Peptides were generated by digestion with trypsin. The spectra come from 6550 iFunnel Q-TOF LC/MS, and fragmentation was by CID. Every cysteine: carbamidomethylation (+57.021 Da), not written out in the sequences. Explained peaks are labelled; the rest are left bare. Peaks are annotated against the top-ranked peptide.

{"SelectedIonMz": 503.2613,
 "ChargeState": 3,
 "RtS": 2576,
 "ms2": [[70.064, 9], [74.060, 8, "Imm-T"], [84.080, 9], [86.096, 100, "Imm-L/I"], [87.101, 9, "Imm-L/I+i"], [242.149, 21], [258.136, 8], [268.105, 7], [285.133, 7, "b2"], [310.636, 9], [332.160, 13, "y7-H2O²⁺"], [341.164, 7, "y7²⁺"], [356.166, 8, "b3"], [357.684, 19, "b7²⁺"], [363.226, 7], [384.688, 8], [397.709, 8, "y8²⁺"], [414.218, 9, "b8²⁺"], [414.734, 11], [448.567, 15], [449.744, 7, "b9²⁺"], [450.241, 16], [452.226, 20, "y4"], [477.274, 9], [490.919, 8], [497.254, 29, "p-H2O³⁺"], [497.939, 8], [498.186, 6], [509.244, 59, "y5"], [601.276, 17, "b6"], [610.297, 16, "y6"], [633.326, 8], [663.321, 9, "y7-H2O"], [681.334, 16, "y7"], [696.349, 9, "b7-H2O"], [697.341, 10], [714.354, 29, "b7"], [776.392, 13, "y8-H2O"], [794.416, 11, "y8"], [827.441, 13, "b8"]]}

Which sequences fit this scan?
1) FHAGSTILATGGYGR | secure

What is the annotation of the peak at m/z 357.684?
The peak at m/z 357.684 belongs to b7²⁺, i.e. the first 7 residues (FHAGSTI), charge 2+.